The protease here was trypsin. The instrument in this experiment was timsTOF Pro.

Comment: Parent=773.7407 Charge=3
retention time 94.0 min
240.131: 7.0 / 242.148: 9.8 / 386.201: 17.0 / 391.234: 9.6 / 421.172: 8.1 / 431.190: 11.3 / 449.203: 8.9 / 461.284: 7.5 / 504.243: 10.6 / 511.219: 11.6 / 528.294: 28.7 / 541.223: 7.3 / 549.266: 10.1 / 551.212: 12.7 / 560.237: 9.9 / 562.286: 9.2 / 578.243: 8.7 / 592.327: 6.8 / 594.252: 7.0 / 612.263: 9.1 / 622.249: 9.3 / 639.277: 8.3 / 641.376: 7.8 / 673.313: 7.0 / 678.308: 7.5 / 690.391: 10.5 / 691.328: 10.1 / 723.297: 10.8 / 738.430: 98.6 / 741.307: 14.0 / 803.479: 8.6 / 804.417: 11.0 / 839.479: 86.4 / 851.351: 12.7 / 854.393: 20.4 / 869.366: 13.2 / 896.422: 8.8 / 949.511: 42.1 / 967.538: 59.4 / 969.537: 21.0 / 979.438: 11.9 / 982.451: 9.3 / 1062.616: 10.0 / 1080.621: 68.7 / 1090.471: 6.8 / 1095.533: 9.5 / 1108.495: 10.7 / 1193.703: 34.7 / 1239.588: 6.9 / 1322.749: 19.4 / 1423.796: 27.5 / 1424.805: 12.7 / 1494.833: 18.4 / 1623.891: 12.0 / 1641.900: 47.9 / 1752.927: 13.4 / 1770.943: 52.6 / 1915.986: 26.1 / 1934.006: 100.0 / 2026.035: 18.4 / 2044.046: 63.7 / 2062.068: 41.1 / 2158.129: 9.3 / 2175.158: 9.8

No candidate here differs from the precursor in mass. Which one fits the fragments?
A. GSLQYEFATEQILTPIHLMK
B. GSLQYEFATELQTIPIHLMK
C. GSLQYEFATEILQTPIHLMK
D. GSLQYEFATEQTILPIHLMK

The answer is C. The counts of b and y ions that match are 18 for A, 19 for B, 21 for C and 17 for D.

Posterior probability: 99%
Explained peaks: 391.234 is y3, 528.294 is y4, 641.376 is y5, 738.430 is y6, 839.479 is y7, 967.538 is y8, 1080.621 is y9, 1193.703 is y10, 1322.749 is y11, 1423.796 is y12, 1494.833 is y13, 1641.900 is y14, 1770.943 is y15, 1934.006 is y16, 2062.068 is y17, 2175.158 is y18, 386.201 is b4, 549.266 is b5, 678.308 is b6, 896.422 is b8, 1239.588 is b11, 1062.616 is y9-H2O, 1623.891 is y14-H2O, 1752.927 is y15-H2O, 1915.986 is y16-H2O, 2044.046 is y17-H2O, 2158.129 is y18-NH3, 240.131 is b3-H2O, 1108.495 is b10-H2O, 242.148 is LQ internal, 421.172 is QYE internal, 449.203 is EFAT internal, 461.284 is PIHL internal, 511.219 is YEFA internal, 592.327 is PIHLM internal, 1424.805 is y12 M+1